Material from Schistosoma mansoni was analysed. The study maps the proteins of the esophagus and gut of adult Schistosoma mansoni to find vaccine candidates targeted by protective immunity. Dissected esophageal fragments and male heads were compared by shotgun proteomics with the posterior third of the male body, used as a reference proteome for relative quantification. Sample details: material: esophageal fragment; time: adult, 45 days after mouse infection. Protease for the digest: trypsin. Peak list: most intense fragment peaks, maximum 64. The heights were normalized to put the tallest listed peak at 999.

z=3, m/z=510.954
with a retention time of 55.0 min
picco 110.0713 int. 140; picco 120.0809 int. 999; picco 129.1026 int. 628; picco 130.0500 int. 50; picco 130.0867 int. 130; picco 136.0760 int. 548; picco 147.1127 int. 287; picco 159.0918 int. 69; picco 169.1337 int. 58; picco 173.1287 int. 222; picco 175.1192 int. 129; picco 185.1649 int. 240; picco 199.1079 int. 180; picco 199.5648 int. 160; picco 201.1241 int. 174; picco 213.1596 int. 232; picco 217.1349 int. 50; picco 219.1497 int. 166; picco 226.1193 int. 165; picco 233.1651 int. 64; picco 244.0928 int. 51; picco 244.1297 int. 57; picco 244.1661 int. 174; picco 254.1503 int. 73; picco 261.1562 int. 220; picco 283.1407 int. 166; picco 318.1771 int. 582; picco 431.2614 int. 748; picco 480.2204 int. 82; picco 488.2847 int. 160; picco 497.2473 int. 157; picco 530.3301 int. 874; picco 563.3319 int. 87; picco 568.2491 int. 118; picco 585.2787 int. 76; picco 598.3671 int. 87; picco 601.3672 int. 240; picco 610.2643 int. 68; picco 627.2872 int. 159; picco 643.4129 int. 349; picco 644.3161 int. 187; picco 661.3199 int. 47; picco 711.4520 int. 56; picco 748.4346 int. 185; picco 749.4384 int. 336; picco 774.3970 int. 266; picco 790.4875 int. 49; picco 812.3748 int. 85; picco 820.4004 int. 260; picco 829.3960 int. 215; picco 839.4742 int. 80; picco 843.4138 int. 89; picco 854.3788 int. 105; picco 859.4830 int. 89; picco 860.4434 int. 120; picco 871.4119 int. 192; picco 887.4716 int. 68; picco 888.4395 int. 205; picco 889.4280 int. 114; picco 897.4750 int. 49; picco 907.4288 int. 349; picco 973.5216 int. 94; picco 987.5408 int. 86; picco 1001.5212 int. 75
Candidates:
1. NPERFPFIVIGNK: secure
Monoisotopic mass: 1529.8354 Da
Share of listed intensity explained: 55%
Backbone bonds with an ion: 9 of 12
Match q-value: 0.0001
Species: Schistosoma mansoni
Precursor neutral mass: 1529.840 Da
Order not fixed by the main ion series: N1-R4
Assigned peaks: 147.1127 is y1, 261.1562 is y2, 318.1771 is y3, 431.2614 is y4, 530.3301 is y5, 643.4129 is y6, 790.4875 is y7, 497.2473 is b4, 644.3161 is b5, 888.4395 is b7, 1001.5212 is b8, 129.1026 is y1-H2O, 130.0867 is y1-NH3, 244.1297 is y2-NH3, 480.2204 is b4-NH3, 627.2872 is b5-NH3, 871.4119 is b7-NH3, 860.4434 is a7, 973.5216 is a8, 185.1649 is internal IV-CO, 213.1596 is internal IV, 774.3970 is internal PERFPF, 120.0809 is imm F